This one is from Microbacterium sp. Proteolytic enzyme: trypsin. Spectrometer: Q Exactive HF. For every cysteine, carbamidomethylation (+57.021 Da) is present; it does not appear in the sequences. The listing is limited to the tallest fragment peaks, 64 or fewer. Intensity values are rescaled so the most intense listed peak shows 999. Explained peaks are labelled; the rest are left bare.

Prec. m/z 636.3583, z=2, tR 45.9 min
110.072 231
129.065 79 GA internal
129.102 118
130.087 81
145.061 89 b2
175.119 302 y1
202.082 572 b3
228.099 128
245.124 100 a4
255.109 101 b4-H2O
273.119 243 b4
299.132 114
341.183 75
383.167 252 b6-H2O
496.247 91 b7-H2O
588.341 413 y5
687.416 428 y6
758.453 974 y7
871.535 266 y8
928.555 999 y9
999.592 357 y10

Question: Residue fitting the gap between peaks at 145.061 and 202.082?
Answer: Gap: 57.021 | Match: glycine (G) | Residue mass: 57.021

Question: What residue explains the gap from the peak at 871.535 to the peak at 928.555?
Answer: Delta = 57.020; match: glycine (G) (residue mass 57.021).

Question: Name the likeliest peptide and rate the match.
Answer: SGGAAGLAVTIAQR [almost certain]